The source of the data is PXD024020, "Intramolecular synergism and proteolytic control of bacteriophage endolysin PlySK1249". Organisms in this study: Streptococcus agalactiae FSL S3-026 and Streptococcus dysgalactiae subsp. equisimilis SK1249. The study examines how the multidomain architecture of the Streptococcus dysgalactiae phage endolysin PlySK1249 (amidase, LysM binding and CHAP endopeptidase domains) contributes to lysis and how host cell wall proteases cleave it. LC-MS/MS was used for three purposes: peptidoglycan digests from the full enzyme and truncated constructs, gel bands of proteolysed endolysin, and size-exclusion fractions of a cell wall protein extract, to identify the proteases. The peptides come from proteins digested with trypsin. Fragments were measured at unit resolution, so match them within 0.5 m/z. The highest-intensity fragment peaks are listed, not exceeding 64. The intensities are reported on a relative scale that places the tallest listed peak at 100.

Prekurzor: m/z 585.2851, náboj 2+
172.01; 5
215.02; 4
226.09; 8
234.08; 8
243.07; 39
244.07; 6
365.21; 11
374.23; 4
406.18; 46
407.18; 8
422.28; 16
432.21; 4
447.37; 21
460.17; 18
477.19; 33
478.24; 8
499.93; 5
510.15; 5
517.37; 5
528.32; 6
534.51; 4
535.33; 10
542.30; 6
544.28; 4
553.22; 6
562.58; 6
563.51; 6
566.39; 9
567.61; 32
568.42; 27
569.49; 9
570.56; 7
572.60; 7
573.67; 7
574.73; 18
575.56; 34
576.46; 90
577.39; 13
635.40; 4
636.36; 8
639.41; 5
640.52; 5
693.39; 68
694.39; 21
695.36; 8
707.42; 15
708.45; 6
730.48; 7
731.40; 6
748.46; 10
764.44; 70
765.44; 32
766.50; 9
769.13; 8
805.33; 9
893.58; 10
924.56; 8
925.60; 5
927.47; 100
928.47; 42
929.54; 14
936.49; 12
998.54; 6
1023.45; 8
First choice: NGAYAGTLGMSK 0.99
Modifications: none
Formula: C49H80N14O17S
Calculated monoisotopic mass: 1168.5547 Da
Precursor error: +0.8 ppm
Intensity explained: 67%
Order not fixed by the main ion series: none
Assigned peaks:
- y2, 234.08
- y3, 365.21
- y4, 422.28
- y5, 535.33
- y6, 636.36
- y7, 693.39
- y8, 764.44
- y9, 927.47
- y10, 998.54
- y10++, 499.93
- y11++, 528.32
- b2, 172.01
- b3, 243.07
- b4, 406.18
- b5, 477.19
- b7, 635.40
- b8, 748.46
- b9, 805.33
- b10, 936.49
- b11, 1023.45
- b3-NH3, 226.09
- b5-NH3, 460.17
- b8-H2O, 730.48
- prec-H2O++, 576.46
- b4 M+1, 407.18
- b5 M+1, 478.24
- y7 M+1, 694.39
- y8 M+1, 765.44
- y9 M+1, 928.47